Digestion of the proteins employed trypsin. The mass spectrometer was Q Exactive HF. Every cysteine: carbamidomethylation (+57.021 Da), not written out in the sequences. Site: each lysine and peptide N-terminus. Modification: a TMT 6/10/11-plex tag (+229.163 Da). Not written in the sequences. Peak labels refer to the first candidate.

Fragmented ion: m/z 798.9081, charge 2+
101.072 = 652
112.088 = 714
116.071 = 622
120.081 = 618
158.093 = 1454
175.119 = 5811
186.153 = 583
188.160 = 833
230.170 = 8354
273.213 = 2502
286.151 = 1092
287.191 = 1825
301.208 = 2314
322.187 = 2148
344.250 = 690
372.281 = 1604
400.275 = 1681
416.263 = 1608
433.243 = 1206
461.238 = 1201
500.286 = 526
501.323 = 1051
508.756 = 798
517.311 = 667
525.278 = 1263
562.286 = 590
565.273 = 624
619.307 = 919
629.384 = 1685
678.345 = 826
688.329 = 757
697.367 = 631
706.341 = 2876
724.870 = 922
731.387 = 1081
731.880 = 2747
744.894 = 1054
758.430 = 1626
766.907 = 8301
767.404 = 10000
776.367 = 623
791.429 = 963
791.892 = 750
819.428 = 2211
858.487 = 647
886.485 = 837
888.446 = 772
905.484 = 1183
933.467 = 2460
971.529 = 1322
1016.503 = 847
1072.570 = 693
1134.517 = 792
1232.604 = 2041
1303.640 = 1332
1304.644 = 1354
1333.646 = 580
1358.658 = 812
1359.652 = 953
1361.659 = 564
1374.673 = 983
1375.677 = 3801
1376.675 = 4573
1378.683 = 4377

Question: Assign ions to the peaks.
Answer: {"101.072": "Q immonium", "112.088": "R-NH3 immonium", "158.093": "y1-NH3", "175.119": "y1", "230.170": "tag ion", "273.213": "a1", "286.151": "y2-NH3", "301.208": "b1", "416.263": "y3", "433.243": "a2", "461.238": "b2", "500.286": "y4-NH3", "517.311": "y4", "562.286": "b3", "619.307": "b4", "678.345": "a5", "688.329": "b5-H2O", "706.341": "b5", "766.907": "p-CH4SO++", "767.404": "p-CH4SO++ 13C", "791.429": "a6", "819.428": "b6", "933.467": "b7", "971.529": "y9-CH4SO", "1016.503": "b8-CH4SO", "1072.570": "y10-CH4SO", "1232.604": "y11-CH4SO"}

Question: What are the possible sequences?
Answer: ACTGSLNM(+15.99)TLQR
Chance of being right: 99%
Probably mixed in: GITQEQM(+15.99)NEFR/2 at m/z 799.40, with y2 322.187, b2 400.275, b3 501.323, y4 565.273, b4 629.384, b5 758.430, b6 886.485